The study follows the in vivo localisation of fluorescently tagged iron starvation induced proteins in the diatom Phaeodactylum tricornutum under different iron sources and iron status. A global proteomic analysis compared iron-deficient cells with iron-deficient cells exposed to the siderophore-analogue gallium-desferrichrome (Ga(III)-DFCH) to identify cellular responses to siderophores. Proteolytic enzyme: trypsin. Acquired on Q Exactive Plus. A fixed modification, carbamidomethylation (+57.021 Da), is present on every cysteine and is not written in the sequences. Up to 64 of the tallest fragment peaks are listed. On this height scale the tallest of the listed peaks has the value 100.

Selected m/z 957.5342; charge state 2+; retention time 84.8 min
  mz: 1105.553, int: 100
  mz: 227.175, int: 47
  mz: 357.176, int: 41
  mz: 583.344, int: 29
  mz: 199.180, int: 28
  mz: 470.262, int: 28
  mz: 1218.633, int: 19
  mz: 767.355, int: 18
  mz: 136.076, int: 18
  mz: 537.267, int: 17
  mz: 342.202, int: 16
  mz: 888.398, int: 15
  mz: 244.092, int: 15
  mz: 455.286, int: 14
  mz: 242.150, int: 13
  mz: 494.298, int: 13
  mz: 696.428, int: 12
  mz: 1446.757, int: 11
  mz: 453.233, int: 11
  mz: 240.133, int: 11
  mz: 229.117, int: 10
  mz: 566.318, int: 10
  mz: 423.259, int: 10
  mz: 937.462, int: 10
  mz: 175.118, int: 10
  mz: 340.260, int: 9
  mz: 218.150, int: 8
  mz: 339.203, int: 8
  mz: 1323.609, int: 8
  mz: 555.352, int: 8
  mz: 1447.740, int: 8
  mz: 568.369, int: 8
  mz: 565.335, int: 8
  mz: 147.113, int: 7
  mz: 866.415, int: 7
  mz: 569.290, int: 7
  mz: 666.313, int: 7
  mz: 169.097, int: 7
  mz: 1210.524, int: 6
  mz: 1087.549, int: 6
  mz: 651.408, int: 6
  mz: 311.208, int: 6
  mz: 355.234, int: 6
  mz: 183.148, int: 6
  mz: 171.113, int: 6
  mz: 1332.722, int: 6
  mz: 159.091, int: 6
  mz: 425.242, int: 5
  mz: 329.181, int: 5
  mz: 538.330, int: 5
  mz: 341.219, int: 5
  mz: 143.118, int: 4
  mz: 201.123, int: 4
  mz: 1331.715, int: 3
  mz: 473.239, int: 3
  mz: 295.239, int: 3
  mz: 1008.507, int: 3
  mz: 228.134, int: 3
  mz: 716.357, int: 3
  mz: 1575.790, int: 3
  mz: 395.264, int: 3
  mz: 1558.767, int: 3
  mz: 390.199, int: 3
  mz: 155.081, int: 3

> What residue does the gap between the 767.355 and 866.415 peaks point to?
The difference is 99.060, which corresponds to valine (V), residue mass 99.068.

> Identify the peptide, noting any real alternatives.
ILIQDLLPAAVTEFGDAK (prob. 0.99)

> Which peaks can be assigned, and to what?
* 143.12 = internal AV-CO
* 147.11 = y1
* 169.10 = internal PA
* 171.11 = internal AV
* 199.18 = a2
* 201.12 = y2-NH3
* 218.15 = y2
* 227.18 = b2
* 229.12 = internal DL
* 240.13 = internal PAA
* 242.15 = internal IQ
* 244.09 = internal QD
* 339.20 = internal PAAV
* 340.26 = b3
* 342.20 = internal DLL
* 355.23 = internal LIQ
* 357.18 = internal IQD
* 390.20 = y4
* 395.26 = internal LLPA
* 470.26 = internal LIQD
* 537.27 = y5
* 555.35 = a5
* 565.34 = b5-H2O
* 566.32 = b5-NH3
* 569.29 = internal PAAVTE
* 583.34 = b5
* 666.31 = y6
* 696.43 = b6
* 767.36 = y7
* 866.42 = y8
* 937.46 = y9
* 1008.51 = y10
* 1087.55 = y11-H2O
* 1105.55 = y11
* 1218.63 = y12
* 1331.72 = y13
* 1446.76 = y14

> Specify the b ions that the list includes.
b2, b3, b5 and b6.

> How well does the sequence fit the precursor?
theoretical_mz=957.5328; error=+1.5 ppm.